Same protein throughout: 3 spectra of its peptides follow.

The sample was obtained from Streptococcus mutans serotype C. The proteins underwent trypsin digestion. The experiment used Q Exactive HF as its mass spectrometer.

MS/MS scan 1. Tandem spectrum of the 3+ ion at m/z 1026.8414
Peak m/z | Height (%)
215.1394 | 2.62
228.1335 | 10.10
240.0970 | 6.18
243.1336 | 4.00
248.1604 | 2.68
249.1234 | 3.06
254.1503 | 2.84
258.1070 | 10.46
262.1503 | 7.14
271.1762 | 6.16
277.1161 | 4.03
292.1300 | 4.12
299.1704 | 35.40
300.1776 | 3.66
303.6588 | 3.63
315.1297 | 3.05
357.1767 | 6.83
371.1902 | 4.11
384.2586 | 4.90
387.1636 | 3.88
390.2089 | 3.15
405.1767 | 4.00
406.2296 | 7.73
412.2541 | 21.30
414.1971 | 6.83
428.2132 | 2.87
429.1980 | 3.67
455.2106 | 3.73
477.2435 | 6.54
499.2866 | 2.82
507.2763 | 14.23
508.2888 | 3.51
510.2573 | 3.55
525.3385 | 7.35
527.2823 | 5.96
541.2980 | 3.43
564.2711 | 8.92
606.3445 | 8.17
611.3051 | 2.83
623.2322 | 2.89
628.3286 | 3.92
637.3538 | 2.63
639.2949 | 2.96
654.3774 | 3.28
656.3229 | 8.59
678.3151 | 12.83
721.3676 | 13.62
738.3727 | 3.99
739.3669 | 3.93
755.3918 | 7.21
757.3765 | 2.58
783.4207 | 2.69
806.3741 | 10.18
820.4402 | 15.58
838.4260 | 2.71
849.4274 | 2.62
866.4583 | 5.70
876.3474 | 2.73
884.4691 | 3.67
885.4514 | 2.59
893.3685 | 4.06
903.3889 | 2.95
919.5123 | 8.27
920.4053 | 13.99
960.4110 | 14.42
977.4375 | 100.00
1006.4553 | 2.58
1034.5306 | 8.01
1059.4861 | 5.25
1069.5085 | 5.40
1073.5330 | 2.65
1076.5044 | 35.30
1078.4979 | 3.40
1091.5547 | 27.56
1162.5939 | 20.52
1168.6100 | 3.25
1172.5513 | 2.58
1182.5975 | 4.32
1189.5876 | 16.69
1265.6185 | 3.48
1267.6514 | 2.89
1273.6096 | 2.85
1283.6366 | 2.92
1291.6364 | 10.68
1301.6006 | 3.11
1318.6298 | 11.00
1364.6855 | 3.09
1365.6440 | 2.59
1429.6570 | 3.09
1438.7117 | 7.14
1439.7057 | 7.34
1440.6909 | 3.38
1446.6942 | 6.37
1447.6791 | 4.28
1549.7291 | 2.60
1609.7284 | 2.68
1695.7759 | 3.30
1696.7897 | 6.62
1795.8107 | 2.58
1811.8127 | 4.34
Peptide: ANIIIEETINGVDSYQELVGNQNSSQSR (99%)
Annotation: 977.4375 is y9, 299.1704 is b3, 1076.5044 is y10, 412.2541 is b4, 1189.5876 is y11, 960.4110 is y9-NH3, 678.3151 is y6, 1318.6298 is y12, 258.1070 is internal QE, 806.3741 is y7, 564.2711 is y5, 525.3385 is b5, 262.1503 is y2, 1696.7897 is y15, 477.2435 is y4, 1446.6942 is y13, 240.0970 is internal QE-H2O, 271.1762 is a3, 866.4583 is b8-H2O, 1059.4861 is y10-NH3, 384.2586 is a4, 1811.8127 is y16, 292.1300 is internal YQ, 371.1902 is internal QEL, 243.1336 is internal IE, 884.4691 is b8, 654.3774 is b6, 1168.6100 is b11, 390.2089 is y3, 1301.6006 is y12-NH3, 1429.6570 is y13-NH3, 903.3889 is y8-NH3, 783.4207 is b7, 637.3538 is b6-NH3, 215.1394 is internal TI, 1172.5513 is y11-NH3
Likely co-fragmented peptide: NIEGLEVGQEITVEQFEAGDVVDVTGTTK (3+), giving 228.1335 is b2, 248.1604 is y2, 357.1767 is b3, 406.2296 is y4, 414.1971 is b4, 507.2763 is y5, 527.2823 is b5, 606.3445 is y6, 656.3229 is b6, 721.3676 is y7, 755.3918 is b7, 820.4402 is y8, 919.5123 is y9, 1034.5306 is y10, 1069.5085 is b10, 1091.5547 is y11, 1162.5939 is y12, 1182.5975 is b11, 1283.6366 is b12, 1291.6364 is y13

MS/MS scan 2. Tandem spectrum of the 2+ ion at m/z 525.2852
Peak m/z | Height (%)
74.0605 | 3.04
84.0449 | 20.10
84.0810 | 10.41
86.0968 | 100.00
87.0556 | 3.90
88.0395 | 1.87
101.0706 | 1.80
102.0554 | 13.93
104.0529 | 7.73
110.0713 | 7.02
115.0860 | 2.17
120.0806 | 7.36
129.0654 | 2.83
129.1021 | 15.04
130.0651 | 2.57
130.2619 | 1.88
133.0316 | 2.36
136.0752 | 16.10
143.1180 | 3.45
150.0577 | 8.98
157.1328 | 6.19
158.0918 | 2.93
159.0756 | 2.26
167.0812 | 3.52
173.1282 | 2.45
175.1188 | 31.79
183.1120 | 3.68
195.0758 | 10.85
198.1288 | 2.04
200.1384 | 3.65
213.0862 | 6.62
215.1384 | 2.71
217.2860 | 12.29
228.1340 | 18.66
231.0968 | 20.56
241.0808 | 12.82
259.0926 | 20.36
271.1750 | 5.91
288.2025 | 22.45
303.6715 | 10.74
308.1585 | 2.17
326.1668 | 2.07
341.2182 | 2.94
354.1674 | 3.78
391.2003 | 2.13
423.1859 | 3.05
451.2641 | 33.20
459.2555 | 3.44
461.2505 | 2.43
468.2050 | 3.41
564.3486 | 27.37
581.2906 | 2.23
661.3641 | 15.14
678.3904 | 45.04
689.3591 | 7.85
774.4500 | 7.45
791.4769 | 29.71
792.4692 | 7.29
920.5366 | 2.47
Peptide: EELNLYLR (99%)
Annotation: 86.0968 is immonium L/I, 678.3904 is y5, 451.2641 is y3, 175.1188 is y1, 791.4769 is y6, 564.3486 is y4, 288.2025 is y2, 231.0968 is a2, 259.0926 is b2, 84.0449 is immonium E-H2O, 228.1340 is internal LN, 136.0752 is immonium Y, 661.3641 is y5-NH3, 102.0554 is a1, 241.0808 is b2-H2O, 774.4500 is y6-NH3, 271.1750 is y2-NH3, 87.0556 is immonium N, 354.1674 is b3-H2O, 200.1384 is internal LN-CO, 468.2050 is b4-H2O, 341.2182 is internal LNL, 158.0918 is y1-NH3, 581.2906 is b5-H2O, 391.2003 is internal NLY

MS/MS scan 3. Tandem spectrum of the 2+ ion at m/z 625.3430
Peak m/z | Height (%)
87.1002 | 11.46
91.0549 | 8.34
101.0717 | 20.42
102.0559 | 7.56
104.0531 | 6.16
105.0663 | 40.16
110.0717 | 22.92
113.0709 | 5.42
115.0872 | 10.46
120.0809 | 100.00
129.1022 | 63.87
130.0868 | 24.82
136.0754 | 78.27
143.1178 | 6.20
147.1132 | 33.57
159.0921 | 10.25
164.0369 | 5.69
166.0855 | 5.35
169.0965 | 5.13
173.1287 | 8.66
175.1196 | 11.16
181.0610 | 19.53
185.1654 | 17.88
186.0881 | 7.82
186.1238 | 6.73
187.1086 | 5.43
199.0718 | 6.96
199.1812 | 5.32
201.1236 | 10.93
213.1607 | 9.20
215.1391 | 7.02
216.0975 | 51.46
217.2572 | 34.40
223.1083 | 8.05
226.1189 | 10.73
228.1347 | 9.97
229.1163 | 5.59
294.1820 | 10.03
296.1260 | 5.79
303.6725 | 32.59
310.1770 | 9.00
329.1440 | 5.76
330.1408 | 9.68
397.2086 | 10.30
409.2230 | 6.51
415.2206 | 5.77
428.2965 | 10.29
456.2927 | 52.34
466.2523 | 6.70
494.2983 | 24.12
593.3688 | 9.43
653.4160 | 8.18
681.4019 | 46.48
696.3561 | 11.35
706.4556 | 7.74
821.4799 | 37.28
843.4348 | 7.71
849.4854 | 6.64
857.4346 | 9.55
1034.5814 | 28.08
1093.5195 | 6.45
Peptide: SQNVDIVSLFK (99%)
Annotation: 120.0809 is immonium F, 129.1022 is y1-H2O, 216.0975 is b2, 821.4799 is y7, 147.1132 is y1, 1034.5814 is y9, 130.0868 is y1-NH3, 494.2983 is y4, 101.0717 is immonium Q, 294.1820 is y2, 330.1408 is b3, 593.3688 is y5, 706.4556 is y6, 843.4348 is b8, 199.0718 is b2-NH3, 415.2206 is internal DIVS, 329.1440 is internal NVD

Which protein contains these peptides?
Lipoprotein (IGS65_006560, A0AAX1K0W3).

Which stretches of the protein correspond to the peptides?
ANIIIEETINGVDSYQELVGNQNSSQSR (97-124), SQNVDIVSLFK (175-185), EELNLYLR (186-193).

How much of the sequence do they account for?
covered=47; length=257 residues; coverage=18%